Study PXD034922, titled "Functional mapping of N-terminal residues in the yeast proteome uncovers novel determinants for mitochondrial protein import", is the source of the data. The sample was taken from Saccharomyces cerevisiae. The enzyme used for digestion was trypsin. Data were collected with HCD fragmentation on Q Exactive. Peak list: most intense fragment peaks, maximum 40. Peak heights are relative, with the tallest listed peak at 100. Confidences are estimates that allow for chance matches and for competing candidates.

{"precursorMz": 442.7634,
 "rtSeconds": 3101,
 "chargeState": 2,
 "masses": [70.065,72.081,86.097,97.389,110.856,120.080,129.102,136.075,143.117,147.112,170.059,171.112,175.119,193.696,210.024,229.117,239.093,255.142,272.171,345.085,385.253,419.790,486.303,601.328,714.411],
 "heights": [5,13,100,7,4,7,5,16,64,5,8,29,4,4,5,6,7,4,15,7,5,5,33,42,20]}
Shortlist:
1. GLLDTLPR (confidence 0.99)
Molecular formula: C39H69N11O12
Theoretical neutral mass: 883.5127 Da
Precursor mass error: -0.5 ppm
Source protein: Chitin synthase 2 (CHS2, P14180)
Residues: 246-253
Species: Saccharomyces cerevisiae
Observed mass: 883.512 Da
Fragment ions:
70.065  imm(P)
86.097  imm(L/I)
143.117  a2
171.112  b2
175.119  y1
229.117  internal LD
255.142  y2-NH3
272.171  y2
385.253  y3
486.303  y4
601.328  y5
714.411  y6